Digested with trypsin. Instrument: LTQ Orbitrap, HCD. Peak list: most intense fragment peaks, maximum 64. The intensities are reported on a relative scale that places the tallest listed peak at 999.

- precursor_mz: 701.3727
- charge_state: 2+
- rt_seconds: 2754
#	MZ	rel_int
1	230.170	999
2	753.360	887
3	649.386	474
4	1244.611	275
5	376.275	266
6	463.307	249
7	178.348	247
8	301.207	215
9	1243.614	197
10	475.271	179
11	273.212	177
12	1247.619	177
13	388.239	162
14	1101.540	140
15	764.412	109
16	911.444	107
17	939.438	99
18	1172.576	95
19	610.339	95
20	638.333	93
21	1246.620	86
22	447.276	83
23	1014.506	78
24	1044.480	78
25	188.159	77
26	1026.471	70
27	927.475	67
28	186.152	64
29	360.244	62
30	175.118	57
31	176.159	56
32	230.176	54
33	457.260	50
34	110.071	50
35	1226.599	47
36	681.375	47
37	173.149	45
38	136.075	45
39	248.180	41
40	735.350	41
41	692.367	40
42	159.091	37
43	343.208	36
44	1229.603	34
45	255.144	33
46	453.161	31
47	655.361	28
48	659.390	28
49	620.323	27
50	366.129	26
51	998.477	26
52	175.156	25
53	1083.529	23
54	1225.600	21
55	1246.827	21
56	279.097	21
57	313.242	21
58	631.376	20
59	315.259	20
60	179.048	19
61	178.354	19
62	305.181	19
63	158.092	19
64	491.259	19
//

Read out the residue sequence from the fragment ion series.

A precursor at m/z 701.3727 with charge 2+ means a neutral mass of 1400.731 Da.

y-ion ladder, read starting at the C-terminus, from H2O plus a proton (19.018):
y1 376.275: +357.257 = K(+229.16)
y2 463.307: +87.032 = S
y3 649.386: +186.079 = W
y4 764.412: +115.026 = D
y5 927.475: +163.063 = Y
y6 1014.506: +87.031 = S
y7 1101.540: +87.034 = S
From the last y ion up to MH+: 300.20 = A with the terminal +229.16

Start at 1.007 (a proton) and follow the b series from the N-terminus:
b1 301.207: +300.200 = A with the terminal +229.16
b2 388.239: +87.032 = S
b3 475.271: +87.032 = S
b4 638.333: +163.062 = Y
b5 753.360: +115.027 = D
b6 939.438: +186.078 = W
b7 1026.471: +87.033 = S
Whole peptide (MH+, less water) minus the last b ion: 357.26 = K(+229.16)

So the match is [+229.1629]-ASSYDWSK[+229.1629], and its mass works out to 1400.734 Da.

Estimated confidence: 0.99
What each peak is:
mz,ion
136.075,imm(Y)
159.091,imm(W)
230.170,whole tag
273.212,a1
279.097,int. YD
301.207,b1
360.244,a2
366.129,int. SYD
376.275,y1
388.239,b2
447.276,a3
453.161,int. SSYD
457.260,b3-H2O
463.307,y2
475.271,b3
610.339,a4
620.323,b4-H2O
631.376,y3-H2O
638.333,b4
649.386,y3
692.367,prec-H2O²⁺
735.350,b5-H2O
753.360,b5
764.412,y4
911.444,a6
927.475,y5
939.438,b6
998.477,a7
1014.506,y6
1026.471,b7
1083.529,y7-H2O
1101.540,y7